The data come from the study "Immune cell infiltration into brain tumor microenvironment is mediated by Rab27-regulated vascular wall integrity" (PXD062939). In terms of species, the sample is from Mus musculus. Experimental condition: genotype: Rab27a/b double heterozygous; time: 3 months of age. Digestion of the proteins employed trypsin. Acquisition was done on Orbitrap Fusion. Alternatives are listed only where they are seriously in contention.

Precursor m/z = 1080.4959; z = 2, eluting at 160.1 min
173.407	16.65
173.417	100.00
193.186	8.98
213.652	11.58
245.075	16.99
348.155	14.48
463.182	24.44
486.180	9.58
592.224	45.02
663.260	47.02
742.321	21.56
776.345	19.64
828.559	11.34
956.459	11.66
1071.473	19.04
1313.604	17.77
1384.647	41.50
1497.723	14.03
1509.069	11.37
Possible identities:
1) (+27.99)-TAFDEAIAELDTLSEESYK - 90%
Modifications: formylation on the N-terminus | Elemental formula: C94H142N20O38 | Calculated mass: 2158.9794 Da | Organism: Mus musculus | Measured neutral mass: 2158.977 Da
Fragment ions: int DE = 245.075, b3 = 348.155, b4 = 463.182, b5 = 592.224, b6 = 663.260, y6 = 742.321, b7 = 776.345, y8 = 956.459, y9 = 1071.473, y11 = 1313.604, y12 = 1384.647, y13 = 1497.723